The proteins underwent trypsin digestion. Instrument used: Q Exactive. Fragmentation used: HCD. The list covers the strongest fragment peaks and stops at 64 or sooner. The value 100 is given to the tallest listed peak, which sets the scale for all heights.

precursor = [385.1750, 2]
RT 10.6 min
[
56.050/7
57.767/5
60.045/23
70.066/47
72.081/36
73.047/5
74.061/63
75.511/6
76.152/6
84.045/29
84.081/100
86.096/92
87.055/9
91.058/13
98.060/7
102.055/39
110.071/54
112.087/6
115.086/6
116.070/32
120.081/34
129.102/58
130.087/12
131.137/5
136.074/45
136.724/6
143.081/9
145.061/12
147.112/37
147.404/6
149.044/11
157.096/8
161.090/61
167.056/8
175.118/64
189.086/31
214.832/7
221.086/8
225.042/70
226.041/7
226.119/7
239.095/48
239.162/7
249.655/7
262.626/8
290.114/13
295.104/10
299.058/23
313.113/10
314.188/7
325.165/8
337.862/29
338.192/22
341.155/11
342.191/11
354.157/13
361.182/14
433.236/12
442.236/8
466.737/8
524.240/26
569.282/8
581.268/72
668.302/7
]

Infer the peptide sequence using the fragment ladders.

The precursor, m/z 385.1750 with charge state 2+, has neutral mass 768.335 Da.

Start at 19.018 (water plus a proton) and follow the y series from the C-terminus:
y1 175.118: +156.100 = R
y? 361.182: +186.064 = possibly W, or A + D, or E + G
y? 524.240: +163.058 = Y
y? 581.268: +57.028 = G
y? 668.302: +87.034 = S
Taking the last y ion from MH+ leaves 101.04 = T

These singly charged ions give only part of the sequence: TSGY(186.064 Da)R.

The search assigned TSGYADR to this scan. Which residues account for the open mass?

AD weighs 186.064, for the gap of 186.064.
Calculated mass 768.340 Da; observed 768.335 Da.

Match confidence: 0.99
Fragment matches: y1 = 175.118 | y3 = 361.182 | y4 = 524.240 | y4^2 = 262.626 | y5 = 581.268 | y6 = 668.302 | b2 = 189.086 | a1 = 74.061 | a2 = 161.090 | imm. S = 60.045 | imm. R-NH3 = 112.087 | imm. Y = 136.074